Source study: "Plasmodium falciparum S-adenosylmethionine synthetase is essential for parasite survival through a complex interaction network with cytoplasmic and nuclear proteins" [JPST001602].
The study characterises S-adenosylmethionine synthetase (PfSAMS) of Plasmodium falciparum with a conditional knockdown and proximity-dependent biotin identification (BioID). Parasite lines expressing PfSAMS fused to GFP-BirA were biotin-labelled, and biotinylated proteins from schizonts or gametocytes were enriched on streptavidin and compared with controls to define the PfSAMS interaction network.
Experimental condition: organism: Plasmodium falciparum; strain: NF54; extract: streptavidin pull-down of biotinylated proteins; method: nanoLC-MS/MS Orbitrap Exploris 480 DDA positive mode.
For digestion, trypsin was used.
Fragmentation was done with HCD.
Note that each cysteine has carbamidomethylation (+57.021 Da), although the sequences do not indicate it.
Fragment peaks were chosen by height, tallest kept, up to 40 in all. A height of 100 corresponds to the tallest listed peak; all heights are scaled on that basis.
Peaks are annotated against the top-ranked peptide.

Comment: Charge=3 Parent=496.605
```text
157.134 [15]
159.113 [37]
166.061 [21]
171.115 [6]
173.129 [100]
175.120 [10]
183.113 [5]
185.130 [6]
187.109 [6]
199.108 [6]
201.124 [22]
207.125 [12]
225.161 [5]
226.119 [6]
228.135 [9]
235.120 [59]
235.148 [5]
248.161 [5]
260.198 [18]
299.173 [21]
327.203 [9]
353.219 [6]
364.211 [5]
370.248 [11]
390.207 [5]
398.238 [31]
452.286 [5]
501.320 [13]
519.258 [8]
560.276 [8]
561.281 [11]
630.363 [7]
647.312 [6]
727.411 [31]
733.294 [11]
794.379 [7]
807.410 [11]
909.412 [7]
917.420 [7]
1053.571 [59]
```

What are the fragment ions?
175.120 y1
501.320 y4
630.363 y5
727.411 y6
364.211 y6²⁺
1053.571 y9
201.124 b2
183.113 b2-H2O
173.129 a2
327.203 internal INV
561.281 internal PHPTQ

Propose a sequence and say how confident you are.
TVPHPTQPEINVR - 99%

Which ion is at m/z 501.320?
Peak at m/z 501.320, assigned y4: the last 4 residues (INVR), charge 1+.

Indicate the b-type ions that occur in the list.
b2.